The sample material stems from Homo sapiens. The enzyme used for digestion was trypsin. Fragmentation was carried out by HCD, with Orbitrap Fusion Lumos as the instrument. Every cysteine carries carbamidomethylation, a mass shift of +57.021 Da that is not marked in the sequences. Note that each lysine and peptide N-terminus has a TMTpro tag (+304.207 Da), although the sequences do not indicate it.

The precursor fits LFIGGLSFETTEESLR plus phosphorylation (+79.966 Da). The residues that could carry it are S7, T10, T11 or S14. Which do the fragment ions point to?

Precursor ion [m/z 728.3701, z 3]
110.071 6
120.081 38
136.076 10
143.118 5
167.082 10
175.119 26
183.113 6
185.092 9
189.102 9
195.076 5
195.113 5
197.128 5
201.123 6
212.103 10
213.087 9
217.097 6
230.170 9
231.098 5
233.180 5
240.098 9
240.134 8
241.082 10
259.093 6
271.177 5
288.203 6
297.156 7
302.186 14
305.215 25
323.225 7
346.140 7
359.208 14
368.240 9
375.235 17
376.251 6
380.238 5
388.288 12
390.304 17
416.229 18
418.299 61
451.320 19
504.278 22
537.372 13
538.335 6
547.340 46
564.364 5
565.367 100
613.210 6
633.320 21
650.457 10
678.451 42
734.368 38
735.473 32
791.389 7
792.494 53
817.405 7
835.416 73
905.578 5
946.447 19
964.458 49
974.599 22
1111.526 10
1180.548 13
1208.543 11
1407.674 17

S7, not T10, is consistent with y7 at 835.416, y8 at 964.458 and y9 at 1111.526. For y6 at 734.368, y7 at 835.416 and y8 at 964.458, S7 gives a match and placement on T11 gives none. Take y6 at 734.368, y7 at 835.416 and y8 at 964.458: this evidence fits S7 and not S14. Site assignment: S7 (LFIGGLS(ph)FETTEESLR).

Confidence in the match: 0.99
Peaks accounted for: 175.119 y1, 288.203 y2, 375.235 y3, 504.278 y4, 633.320 y5, 734.368 y6, 835.416 y7, 964.458 y8, 1111.526 y9, 418.299 b1, 565.367 b2, 678.451 b3, 735.473 b4, 792.494 b5, 905.578 b6, 271.177 y2-NH3, 817.405 y7-H2O, 946.447 y8-H2O, 1180.548 y10-H3PO4, 1407.674 y13-H3PO4, 974.599 b7-H3PO4, 390.304 a1, 537.372 a2, 650.457 a3, 183.113 int(SL-H2O), 201.123 int(SL), 213.087 int(ET-H2O), 231.098 int(ET), 241.082 int(EE-H2O), 259.093 int(EE), 120.081 imm F, 305.215 whole tag